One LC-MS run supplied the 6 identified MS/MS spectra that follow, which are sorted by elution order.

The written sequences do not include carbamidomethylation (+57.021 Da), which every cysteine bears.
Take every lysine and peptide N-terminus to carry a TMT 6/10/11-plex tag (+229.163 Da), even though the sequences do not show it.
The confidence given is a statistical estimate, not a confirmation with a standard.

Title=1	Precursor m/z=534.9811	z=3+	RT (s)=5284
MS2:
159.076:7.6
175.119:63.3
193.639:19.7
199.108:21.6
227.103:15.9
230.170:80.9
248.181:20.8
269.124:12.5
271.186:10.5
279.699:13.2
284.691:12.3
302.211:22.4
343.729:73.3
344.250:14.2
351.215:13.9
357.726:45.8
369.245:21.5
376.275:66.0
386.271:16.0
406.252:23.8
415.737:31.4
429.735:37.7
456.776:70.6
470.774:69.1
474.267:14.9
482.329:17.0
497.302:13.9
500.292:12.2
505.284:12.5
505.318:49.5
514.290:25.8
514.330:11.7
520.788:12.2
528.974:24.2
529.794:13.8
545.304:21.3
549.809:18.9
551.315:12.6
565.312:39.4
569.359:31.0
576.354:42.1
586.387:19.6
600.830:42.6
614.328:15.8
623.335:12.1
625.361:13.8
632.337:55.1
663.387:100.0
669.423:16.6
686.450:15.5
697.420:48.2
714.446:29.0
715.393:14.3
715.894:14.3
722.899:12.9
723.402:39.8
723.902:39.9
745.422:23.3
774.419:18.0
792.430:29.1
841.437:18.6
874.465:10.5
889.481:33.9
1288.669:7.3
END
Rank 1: RLSQPESAEK (prob. 99%)
Marked peaks: 663.387 -> y4, 230.170 -> whole tag, 470.774 -> b6^2, 376.275 -> y1, 505.318 -> y2, 697.420 -> b4-NH3, 357.726 -> b4^2, 576.354 -> y3, 889.481 -> y6, 569.359 -> b3-NH3, 792.430 -> y5, 714.446 -> b4, 514.290 -> b7^2, 528.974 -> p-H2O^3, 406.252 -> b5^2, 199.108 -> int(PE-CO), 193.639 -> b1^2, 586.387 -> b3, 549.809 -> b8^2, 774.419 -> y5-H2O, 482.329 -> b2-NH3, 386.271 -> b1, 227.103 -> int(PE), 614.328 -> b9^2, 686.450 -> a4, 505.284 -> b7-H2O^2, 284.691 -> b3-H2O^2, 159.076 -> int(SA)

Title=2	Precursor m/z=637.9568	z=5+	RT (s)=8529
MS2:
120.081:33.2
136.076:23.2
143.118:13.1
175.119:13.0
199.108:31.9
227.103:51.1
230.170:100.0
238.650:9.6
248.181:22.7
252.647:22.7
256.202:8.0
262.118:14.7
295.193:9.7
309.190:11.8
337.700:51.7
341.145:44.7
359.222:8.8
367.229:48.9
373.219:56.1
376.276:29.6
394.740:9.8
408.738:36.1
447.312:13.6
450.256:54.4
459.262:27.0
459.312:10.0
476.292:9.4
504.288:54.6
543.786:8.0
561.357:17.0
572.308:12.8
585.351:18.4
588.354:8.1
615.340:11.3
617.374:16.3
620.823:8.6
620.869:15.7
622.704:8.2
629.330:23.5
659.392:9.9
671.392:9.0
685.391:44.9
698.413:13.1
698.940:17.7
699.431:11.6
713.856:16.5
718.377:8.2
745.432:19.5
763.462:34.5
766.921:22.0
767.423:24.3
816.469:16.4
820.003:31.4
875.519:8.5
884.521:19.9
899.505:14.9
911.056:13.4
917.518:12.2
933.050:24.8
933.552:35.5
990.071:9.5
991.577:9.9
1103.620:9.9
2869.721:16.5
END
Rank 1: HHLGAATPENPEIELLRLELAEM(+15.99)K (prob. 90%)
Marked peaks: 230.170 -> whole tag, 373.219 -> b5^2, 504.288 -> b2, 450.256 -> b7-H2O^2, 337.700 -> b4^2, 367.229 -> b1, 341.145 -> int(PEN), 408.738 -> b6^2, 376.276 -> y1, 459.262 -> b7^2, 629.330 -> b10^2, 252.647 -> b2^2, 745.432 -> b5, 816.469 -> b6, 617.374 -> b3, 899.505 -> b7-H2O, 572.308 -> b9^2, 917.518 -> b7, 309.190 -> b3^2, 459.312 -> y2-CH4SO, 659.392 -> y4-CH4SO, 476.292 -> a2, 620.823 -> b10-NH3^2, 588.354 -> y3-CH4SO

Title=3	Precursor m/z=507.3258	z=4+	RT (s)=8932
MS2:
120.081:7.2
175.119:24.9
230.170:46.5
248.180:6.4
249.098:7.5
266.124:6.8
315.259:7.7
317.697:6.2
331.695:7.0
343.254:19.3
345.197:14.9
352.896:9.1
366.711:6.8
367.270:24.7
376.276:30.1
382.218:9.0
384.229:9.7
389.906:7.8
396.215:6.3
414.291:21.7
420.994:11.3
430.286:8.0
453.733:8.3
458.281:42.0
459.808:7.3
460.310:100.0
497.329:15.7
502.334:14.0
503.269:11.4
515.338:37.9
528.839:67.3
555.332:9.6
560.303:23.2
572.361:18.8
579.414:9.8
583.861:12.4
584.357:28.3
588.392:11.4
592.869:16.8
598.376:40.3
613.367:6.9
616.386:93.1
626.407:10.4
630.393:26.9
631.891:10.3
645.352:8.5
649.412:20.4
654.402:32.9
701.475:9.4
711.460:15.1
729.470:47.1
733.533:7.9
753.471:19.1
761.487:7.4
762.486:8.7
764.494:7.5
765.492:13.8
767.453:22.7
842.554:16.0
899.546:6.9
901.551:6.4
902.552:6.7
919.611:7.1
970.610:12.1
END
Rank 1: LATTILQHWKK (prob. 99%)
Marked peaks: 460.310 -> y3^2, 616.386 -> b4, 528.839 -> y4^2, 729.470 -> b5, 230.170 -> whole tag, 598.376 -> b4-H2O, 515.338 -> b3, 376.276 -> y1, 584.357 -> y5-NH3^2, 367.270 -> y2^2, 414.291 -> b2, 649.412 -> y6^2, 343.254 -> b1, 592.869 -> y5^2, 842.554 -> b6, 497.329 -> b3-H2O, 711.460 -> b5-H2O, 970.610 -> b7, 588.392 -> a4, 701.475 -> a5, 352.896 -> y4^3, 733.533 -> y2, 315.259 -> a1, 919.611 -> y3, 266.124 -> int(QH)

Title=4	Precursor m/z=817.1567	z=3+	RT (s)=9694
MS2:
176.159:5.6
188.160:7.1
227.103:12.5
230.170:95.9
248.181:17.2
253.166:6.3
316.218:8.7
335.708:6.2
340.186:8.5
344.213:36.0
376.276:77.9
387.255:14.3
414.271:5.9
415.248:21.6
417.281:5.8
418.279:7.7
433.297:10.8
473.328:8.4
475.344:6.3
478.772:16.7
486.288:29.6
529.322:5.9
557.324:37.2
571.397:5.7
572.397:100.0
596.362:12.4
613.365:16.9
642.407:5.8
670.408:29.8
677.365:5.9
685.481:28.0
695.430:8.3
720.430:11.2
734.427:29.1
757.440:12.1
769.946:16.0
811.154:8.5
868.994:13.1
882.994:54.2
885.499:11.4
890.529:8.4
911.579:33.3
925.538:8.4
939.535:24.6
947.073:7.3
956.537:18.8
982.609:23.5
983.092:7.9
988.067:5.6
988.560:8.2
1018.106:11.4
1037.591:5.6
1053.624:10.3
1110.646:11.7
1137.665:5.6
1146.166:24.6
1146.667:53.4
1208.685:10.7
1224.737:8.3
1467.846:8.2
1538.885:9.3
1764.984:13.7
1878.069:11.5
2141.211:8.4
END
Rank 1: NAAALSQALRLEAPELPVK (prob. 99%)
Marked peaks: 572.397 -> y3, 230.170 -> whole tag, 376.276 -> y1, 882.994 -> b15^2, 557.324 -> b4, 344.213 -> b1, 911.579 -> y6, 670.408 -> b5, 486.288 -> b3, 734.427 -> b12^2, 685.481 -> y4, 939.535 -> b16^2, 982.609 -> y7, 415.248 -> b2, 956.537 -> b8, 613.365 -> b10^2, 769.946 -> b13^2, 387.255 -> a2, 1764.984 -> b15, 227.103 -> int(PE), 757.440 -> b6, 1878.069 -> b16, 885.499 -> b7, 1018.106 -> y17^2, 1208.685 -> b10-NH3, 1053.624 -> y18^2, 1538.885 -> b13, 316.218 -> a1, 811.154 -> p-H2O^3, 340.186 -> int(PEL), 890.529 -> y14^2, 1224.737 -> y9, 1467.846 -> b12, 947.073 -> y15^2, 475.344 -> y2, 1037.591 -> b18^2, 988.067 -> b17^2

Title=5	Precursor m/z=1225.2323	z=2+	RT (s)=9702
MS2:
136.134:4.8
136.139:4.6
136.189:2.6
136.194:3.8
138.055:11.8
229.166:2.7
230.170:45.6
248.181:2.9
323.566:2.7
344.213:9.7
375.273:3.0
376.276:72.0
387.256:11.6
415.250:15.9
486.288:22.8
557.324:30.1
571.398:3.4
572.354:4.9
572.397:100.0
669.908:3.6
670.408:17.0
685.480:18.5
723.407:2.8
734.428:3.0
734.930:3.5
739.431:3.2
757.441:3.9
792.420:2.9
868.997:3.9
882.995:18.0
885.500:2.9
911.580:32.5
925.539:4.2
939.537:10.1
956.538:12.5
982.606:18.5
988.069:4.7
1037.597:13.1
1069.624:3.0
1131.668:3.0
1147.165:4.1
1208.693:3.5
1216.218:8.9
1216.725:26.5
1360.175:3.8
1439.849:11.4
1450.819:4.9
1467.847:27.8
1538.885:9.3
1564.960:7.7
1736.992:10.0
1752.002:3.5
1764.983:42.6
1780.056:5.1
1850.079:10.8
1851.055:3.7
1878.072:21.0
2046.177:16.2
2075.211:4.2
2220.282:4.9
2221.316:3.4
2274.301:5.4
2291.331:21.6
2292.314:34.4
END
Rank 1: NAAALSQALRLEAPELPVK (prob. 99%)
Marked peaks: 572.397 -> y3, 376.276 -> y1, 230.170 -> whole tag, 1764.983 -> b15, 911.580 -> y6, 557.324 -> b4, 1467.847 -> b12, 1216.725 -> p-NH3^2, 486.288 -> b3, 1878.072 -> b16, 685.480 -> y4, 982.606 -> y7, 882.995 -> b15^2, 670.408 -> b5, 415.250 -> b2, 1037.597 -> b18^2, 956.538 -> b8, 387.256 -> a2, 1439.849 -> a12, 1850.079 -> a16, 939.537 -> b16^2, 1736.992 -> a15, 344.213 -> b1, 1538.885 -> b13, 1216.218 -> p-H2O^2, 1564.960 -> y12, 1780.056 -> y14, 1450.819 -> b12-NH3, 988.069 -> b17^2, 757.441 -> b6, 669.908 -> b11^2, 734.930 -> b12^2 13C, 1208.693 -> b10-NH3, 739.431 -> b6-H2O, 734.428 -> b12^2, 1069.624 -> b9, 885.500 -> b7

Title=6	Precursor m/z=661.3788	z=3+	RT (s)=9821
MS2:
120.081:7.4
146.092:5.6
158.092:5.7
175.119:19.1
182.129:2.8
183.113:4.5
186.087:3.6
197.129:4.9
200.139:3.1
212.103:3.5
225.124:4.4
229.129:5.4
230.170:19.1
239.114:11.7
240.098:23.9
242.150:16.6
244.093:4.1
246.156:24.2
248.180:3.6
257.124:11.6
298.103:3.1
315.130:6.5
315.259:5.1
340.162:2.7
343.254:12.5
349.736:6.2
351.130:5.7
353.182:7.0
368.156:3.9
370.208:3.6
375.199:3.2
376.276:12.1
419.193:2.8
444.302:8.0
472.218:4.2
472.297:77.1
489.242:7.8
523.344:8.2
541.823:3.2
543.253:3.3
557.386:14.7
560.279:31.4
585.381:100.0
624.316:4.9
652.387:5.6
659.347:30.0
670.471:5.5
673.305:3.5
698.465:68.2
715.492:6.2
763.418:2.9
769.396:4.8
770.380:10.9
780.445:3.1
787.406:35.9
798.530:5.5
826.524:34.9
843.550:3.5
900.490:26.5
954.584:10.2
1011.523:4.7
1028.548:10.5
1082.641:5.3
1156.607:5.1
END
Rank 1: LEILQQQLQVANEAR (prob. 99%)
Marked peaks: 585.381 -> b3, 472.297 -> b2, 698.465 -> b4, 787.406 -> y7, 826.524 -> b5, 560.279 -> y5, 659.347 -> y6, 900.490 -> y8, 246.156 -> y2, 175.119 -> y1, 230.170 -> whole tag, 242.150 -> int(LQ), 557.386 -> a3, 343.254 -> b1, 257.124 -> int(QQ), 770.380 -> y7-NH3, 1028.548 -> y9, 954.584 -> b6, 444.302 -> a2, 489.242 -> y4, 315.130 -> int(ANE), 158.092 -> y1-NH3, 670.471 -> a4, 798.530 -> a5, 229.129 -> y2-NH3, 1082.641 -> b7, 315.259 -> a1, 1156.607 -> y10, 769.396 -> y7-H2O, 1011.523 -> y9-NH3, 472.218 -> y4-NH3, 244.093 -> int(NE), 186.087 -> int(AN), 370.208 -> int(LQQ), 543.253 -> y5-NH3, 375.199 -> y3

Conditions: Sampled organism(s): Homo sapiens. Conditions of this sample: material: lung tissue; clinical group: never-smoker lung adenocarcinoma without EGFR or ALK alteration; extract: tryptic peptides, high-pH reversed-phase fraction, global proteome; fraction: 14. Proteolysis: trypsin. MS2 spectra: HCD, acquired on Q Exactive.